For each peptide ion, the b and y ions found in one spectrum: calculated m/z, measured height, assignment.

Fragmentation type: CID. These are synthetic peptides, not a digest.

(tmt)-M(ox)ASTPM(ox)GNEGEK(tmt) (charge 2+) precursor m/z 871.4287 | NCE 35
376.276 <34.47> <y1>
377.206 <20.69> <b1>
448.243 <18.97> <b2>
505.318 <5.17> <y2>
535.275 <17.24> <b3>
553.771 <5.17> <y8²⁺>
562.340 <63.77> <y3>
604.295 <3.45> <y9²⁺>
636.322 <65.53> <b4>
683.330 <3.45> <y11²⁺>
691.382 <18.97> <y4>
733.375 <3.45> <b5>
805.425 <6.90> <y5>
880.411 <3.45> <b6>
1009.482 <5.17> <y7>
1051.475 <3.45> <b8>
1106.535 <100.00> <y8>
1180.518 <18.97> <b9>
1207.583 <24.13> <y9>
1294.615 <27.59> <y10>
1365.652 <18.97> <y11>
1366.582 <29.32> <b11>

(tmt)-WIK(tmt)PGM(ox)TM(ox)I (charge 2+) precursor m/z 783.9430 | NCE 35
279.137 <1.00> <y2>
380.185 <2.00> <y3>
416.250 <24.00> <b1>
492.326 <1.00> <b4²⁺>
520.836 <3.00> <b5²⁺>
527.220 <2.00> <y4>
529.334 <26.00> <b2>
594.354 <15.00> <b6²⁺>
644.878 <20.00> <b7²⁺>
681.295 <54.00> <y6>
718.396 <33.01> <b8²⁺>
886.591 <100.00> <b3>
1038.552 <22.00> <y7>
1040.666 <3.00> <b5>
1151.637 <15.00> <y8>
1187.701 <3.00> <b6>

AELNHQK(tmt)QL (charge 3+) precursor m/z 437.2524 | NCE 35
132.102 <1.00> <y1>
201.087 <12.00> <b2>
260.160 <2.00> <y2>
314.171 <2.00> <b3>
347.169 <1.00> <b6²⁺>
373.242 <2.00> <y4²⁺>
441.772 <1.00> <y5²⁺>
498.793 <17.00> <y6²⁺>
525.798 <20.00> <b7²⁺>
555.335 <100.00> <y7²⁺>
589.828 <30.00> <b8²⁺>
617.418 <1.00> <y3>
619.856 <8.00> <y8²⁺>

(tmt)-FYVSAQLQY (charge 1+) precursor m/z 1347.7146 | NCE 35
377.239 <1.00> <b1>
540.302 <16.00> <b2>
639.370 <29.00> <b3>
726.402 <23.00> <b4>
797.440 <26.00> <b5>
925.498 <93.02> <b6>
971.483 <2.00> <y8>
1038.582 <81.98> <b7>
1166.641 <100.00> <b8>